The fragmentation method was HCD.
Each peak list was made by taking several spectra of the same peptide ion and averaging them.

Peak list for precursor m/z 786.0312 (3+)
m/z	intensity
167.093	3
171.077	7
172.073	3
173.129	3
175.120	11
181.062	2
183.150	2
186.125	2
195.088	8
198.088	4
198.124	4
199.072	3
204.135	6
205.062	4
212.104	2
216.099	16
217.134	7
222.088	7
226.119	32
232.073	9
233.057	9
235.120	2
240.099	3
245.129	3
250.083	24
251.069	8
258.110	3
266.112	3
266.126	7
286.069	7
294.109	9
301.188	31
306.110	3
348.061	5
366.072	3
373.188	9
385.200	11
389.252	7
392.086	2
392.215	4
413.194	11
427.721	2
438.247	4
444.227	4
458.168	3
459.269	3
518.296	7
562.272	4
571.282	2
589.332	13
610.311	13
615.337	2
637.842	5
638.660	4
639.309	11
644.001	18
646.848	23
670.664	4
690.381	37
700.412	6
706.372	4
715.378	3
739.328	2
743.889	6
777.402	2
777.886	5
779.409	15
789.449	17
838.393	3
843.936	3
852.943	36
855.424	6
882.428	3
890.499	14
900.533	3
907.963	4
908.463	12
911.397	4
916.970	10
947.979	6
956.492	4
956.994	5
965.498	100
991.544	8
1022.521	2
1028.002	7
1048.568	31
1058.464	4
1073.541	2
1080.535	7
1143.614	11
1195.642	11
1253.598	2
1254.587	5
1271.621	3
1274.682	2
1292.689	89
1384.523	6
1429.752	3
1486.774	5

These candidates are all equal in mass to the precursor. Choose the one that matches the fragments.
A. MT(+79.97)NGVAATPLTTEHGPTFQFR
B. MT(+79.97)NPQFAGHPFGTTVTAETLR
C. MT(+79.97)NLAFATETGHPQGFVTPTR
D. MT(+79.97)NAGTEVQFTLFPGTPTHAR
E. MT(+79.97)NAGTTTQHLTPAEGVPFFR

Chosen: B (MT(+79.97)NPQFAGHPFGTTVTAETLR).

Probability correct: 99%
Assignments:
175.120 → y(1) +R
389.252 → y(3) +TL
518.296 → y(4) +E
589.332 → y(5) +A
690.381 → y(6) +T
789.449 → y(7) +V
890.499 → y(8) +T
991.544 → y(9) +T
1048.568 → y(10) +G
1195.642 → y(11) +F
1292.689 → y(12) +P
646.848 → y(12)^2
1429.752 → y(13) +H
715.378 → y(13)^2
1486.774 → y(14) +G
743.889 → y(14)^2
779.409 → y(15)^2 +A
852.943 → y(16)^2 +F
916.970 → y(17)^2 +Q
965.498 → y(18)^2 +P
644.001 → y(18)^3
1022.521 → y(19)^2 +N
186.125 → y(3)-H2O^2
1274.682 → y(12)-H2O
637.842 → y(12)-H2O^2
706.372 → y(13)-H2O^2
843.936 → y(16)-H2O^2
907.963 → y(17)-H2O^2
908.463 → y(17)-NH3^2
956.492 → y(18)-H2O^2
956.994 → y(18)-NH3^2
911.397 → b(17)-NH3^2
167.093 → int. GH-CO
195.088 → int. GH
198.124 → int. PQ-CO
212.104 → int. NP
217.134 → int. PF-CO
226.119 → int. PQ
235.120 → int. HP
245.129 → int. PF
266.126 → int. AGH
373.188 → int. PQF
413.194 → int. FAGH
444.227 → int. PQFA